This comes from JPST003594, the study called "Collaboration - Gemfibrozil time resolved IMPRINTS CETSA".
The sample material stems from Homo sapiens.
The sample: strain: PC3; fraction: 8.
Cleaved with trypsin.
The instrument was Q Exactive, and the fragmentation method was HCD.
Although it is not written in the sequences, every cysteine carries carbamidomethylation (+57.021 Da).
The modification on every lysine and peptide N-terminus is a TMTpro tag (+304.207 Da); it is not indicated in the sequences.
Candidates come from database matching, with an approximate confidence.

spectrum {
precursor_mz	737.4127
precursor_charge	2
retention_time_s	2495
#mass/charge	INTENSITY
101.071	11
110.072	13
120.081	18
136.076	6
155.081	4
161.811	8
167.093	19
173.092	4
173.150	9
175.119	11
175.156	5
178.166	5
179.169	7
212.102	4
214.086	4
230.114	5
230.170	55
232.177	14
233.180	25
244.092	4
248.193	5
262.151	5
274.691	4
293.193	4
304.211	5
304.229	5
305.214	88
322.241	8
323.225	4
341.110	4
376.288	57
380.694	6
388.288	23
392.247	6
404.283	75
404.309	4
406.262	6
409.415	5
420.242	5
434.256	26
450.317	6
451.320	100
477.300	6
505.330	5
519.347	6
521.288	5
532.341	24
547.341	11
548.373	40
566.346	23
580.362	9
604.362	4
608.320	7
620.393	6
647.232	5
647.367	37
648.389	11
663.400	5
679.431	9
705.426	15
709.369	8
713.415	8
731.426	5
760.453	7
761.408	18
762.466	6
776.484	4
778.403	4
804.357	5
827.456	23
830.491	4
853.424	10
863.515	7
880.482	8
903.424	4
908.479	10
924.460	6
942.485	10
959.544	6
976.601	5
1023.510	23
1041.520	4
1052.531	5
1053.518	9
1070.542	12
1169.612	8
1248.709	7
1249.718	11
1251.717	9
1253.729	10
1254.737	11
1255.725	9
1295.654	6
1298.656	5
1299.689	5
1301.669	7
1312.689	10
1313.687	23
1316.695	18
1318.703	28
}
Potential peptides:
1. VQDNFDK [very high, 99%]
Formula: C53[13C]14H106N12[15N]4O20; Calculated mass: 1472.8120 Da; Precursor error: -0.8 ppm; Cleavages seen: 6 of 6; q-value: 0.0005; Taxon: Homo sapiens; Order not shown by the fragments: none
Explained peaks: y1+ 451.320, y2+ 566.346, y3+ 713.415, y4+ 827.456, y5+ 942.485, y6+ 1070.542, b1+ 404.283, b2+ 532.341, b3+ 647.367, b4+ 761.408, b5+ 908.479, b6+ 1023.510, y6-H2O+ 1052.531, y6-NH3+ 1053.518, a1+ 376.288, a5+ 880.482, imm. Q 101.071, imm. F 120.081, cleaved tag 305.214